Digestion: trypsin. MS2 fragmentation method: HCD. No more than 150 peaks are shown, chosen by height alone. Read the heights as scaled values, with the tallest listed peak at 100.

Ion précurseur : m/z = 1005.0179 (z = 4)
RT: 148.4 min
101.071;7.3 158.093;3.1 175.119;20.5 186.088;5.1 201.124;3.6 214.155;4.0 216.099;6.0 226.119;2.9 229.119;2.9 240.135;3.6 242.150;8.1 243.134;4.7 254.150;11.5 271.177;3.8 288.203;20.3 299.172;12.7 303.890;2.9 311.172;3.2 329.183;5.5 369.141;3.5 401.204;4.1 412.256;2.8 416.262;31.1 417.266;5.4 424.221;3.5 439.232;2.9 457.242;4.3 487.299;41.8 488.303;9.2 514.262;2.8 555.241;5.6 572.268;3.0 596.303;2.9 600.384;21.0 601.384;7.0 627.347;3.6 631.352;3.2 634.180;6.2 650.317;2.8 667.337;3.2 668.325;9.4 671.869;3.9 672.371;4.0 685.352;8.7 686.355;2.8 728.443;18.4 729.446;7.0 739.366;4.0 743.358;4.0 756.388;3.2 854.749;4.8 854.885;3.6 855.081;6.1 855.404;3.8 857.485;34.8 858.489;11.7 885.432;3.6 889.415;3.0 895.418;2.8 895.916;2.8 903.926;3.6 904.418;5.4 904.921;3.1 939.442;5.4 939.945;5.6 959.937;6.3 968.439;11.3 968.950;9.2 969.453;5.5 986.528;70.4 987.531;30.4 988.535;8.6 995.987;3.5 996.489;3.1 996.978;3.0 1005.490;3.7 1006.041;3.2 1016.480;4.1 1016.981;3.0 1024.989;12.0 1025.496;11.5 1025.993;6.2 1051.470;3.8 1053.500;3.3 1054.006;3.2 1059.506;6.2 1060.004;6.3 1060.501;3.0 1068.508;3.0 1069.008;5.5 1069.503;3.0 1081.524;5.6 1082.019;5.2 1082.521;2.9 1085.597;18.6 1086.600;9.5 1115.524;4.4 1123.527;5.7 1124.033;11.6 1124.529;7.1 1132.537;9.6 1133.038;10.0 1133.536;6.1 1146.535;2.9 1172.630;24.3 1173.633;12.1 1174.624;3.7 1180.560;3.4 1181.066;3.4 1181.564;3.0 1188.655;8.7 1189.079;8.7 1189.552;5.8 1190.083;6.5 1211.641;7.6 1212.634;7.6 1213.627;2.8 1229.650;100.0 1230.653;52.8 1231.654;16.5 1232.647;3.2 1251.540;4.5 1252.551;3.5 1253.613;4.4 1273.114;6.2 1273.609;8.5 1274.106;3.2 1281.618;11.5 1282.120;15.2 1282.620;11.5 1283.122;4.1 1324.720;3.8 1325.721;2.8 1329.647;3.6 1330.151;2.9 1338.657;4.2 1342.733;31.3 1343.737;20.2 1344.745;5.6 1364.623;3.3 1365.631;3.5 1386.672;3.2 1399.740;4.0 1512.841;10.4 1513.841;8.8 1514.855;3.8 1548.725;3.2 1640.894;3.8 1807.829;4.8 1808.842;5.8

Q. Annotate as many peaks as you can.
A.
175.119: y1 +R
288.203: y2 +L
416.262: y3 +Q
487.299: y4 +A
600.384: y5 +L
728.443: y6 +Q
857.485: y7 +E
986.528: y8 +E
1085.597: y9 +V
1172.630: y10 +S
1229.650: y11 +G
1342.733: y12 +I
671.869: y12++
1512.841: y14 +GL
1640.894: y15 +Q
401.204: b4
572.268: b6 +GN
685.352: b7 +L
756.388: b8 +A
885.432: b9 +E
1115.524: b11 +TE
1548.725: b14 +NRY
854.885: b15++ +C[+57.0215]
1807.829: b16 +V
904.418: b16++
1024.989: b18++ +QL
1068.508: b19++ +S
1132.537: b20++ +Q
1189.079: b21++ +I
1281.618: b23++ +QG
158.093: y1-NH3
271.177: y2-NH3
1211.641: y11-H2O
1212.634: y11-NH3
1324.720: y12-H2O
254.150: b3-H2O
555.241: b6-NH3
667.337: b7-H2O
668.325: b7-NH3
739.366: b8-NH3
895.418: b16-H2O++
959.937: b17-NH3++
1016.480: b18-NH3++
1059.506: b19-H2O++
1123.527: b20-H2O++
1124.033: b20-NH3++
1180.560: b21-NH3++
1273.114: b23-NH3++
1329.647: b24-NH3++
186.088: int QG
201.124: int SL
214.155: int QL-CO
216.099: int SQ
229.119: int VE
242.150: int QL
243.134: int LE
299.172: int NLA
311.172: int QLS-H2O
329.183: int QLS
412.256: int IQGL
457.242: int QLSQ
101.071: imm Q
417.266: y3 13C
488.303: y4 13C
601.384: y5 13C
672.371: y12++ 13C
686.355: b7 13C
729.446: y6 13C
858.489: y7 13C
895.916: b16-H2O++ 13C
904.921: b16++ 13C
987.531: y8 13C
988.535: y8 13C2
1016.981: b18-NH3++ 13C
1025.496: b18++ 13C
1025.993: b18++ 13C2
1060.004: b19-H2O++ 13C
1060.501: b19-H2O++ 13C2
1069.008: b19++ 13C
1069.503: b19++ 13C2
1086.600: y9 13C
1124.529: b20-NH3++ 13C
1133.038: b20++ 13C
1133.536: b20++ 13C2
1173.633: y10 13C
1181.066: b21-NH3++ 13C
1181.564: b21-NH3++ 13C2
1213.627: y11-NH3 13C
1230.653: y11 13C
1231.654: y11 13C2
1232.647: y11 13C3
1273.609: b23-NH3++ 13C
1274.106: b23-NH3++ 13C2
1282.120: b23++ 13C
1282.620: b23++ 13C2
1283.122: b23++ 13C3
1325.721: y12-H2O 13C
1330.151: b24-NH3++ 13C
1343.737: y12 13C
1344.745: y12 13C2
1513.841: y14 13C
1514.855: y14 13C2
1808.842: b16 13C

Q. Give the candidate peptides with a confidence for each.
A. ASLEGNLAETENRYC[+57.0215]VQLSQIQGLIGSVEEQLAQLR
Posterior probability: 99%

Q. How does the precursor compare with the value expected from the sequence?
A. The expected m/z is 1005.0141, making the error +3.8 ppm.

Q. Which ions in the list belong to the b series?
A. b4, b6, b7, b8, b9, b11, b14, b15, b16, b18, b19, b20, b21 and b23.

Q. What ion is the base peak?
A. It is y11 at m/z 1229.650: the last 11 residues (GSVEEQLAQLR), charge 1+.